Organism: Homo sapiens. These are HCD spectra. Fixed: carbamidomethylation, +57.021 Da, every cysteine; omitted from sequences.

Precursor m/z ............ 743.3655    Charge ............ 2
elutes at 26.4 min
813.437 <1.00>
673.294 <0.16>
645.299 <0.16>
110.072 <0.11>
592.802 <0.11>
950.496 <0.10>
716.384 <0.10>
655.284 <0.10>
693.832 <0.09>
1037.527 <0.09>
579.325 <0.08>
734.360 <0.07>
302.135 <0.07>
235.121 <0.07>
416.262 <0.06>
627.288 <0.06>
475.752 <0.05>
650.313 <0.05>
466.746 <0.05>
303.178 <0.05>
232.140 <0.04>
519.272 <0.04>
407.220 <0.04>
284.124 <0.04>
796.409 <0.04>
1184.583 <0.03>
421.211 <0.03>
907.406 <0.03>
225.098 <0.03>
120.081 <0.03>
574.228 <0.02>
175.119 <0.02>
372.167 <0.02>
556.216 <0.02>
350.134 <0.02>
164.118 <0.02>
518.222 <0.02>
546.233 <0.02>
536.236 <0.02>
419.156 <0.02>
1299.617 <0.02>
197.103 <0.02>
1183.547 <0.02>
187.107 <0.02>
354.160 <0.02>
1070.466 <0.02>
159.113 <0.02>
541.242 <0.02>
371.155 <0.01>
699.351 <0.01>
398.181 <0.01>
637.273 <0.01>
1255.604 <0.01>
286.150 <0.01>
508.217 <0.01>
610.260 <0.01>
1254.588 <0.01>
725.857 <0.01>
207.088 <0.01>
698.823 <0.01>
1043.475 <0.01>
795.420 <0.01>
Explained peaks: 110.072: imm. H, 120.081: imm. F, 159.113: a(2), 175.119: y(1), 187.107: b(2), 197.103: SH-CO internal, 207.088: SH-H2O internal, 225.098: SH internal, 232.140: y(2), 235.121: HP internal, 284.124: b(3)-H2O, 286.150: y(3)-NH3, 302.135: b(3), 303.178: y(3), 350.134: SDF internal, 372.167: FSH internal, 398.181: PHY internal, 407.220: y(7)^2+, 416.262: y(4), 475.752: y(8)^2+, 518.222: b(5)-H2O, 519.272: y(9)^2+, 536.236: b(5), 579.325: y(5), 592.802: y(10)^2+, 645.299: a(6), 650.313: y(11)^2+, 655.284: b(6)-H2O, 673.294: b(6), 693.832: y(12)^2+, 699.351: y(6)-NH3, 716.384: y(6), 734.360: prec-H2O^2+, 796.409: y(7)-NH3, 813.437: y(7), 907.406: b(8), 950.496: y(8), 1037.527: y(9), 1070.466: b(9), 1183.547: b(10), 1254.588: b(11), 1299.617: y(11)
Best hit: VSDFSHPHYLAGR (99%)
Monoisotopic mass: 1484.7161 Da
From protein: Cytosolic non-specific dipeptidase (CNDP2, Q96KP4)
Species: Homo sapiens
Observed mass: 1484.716 Da
Order taken from the database: none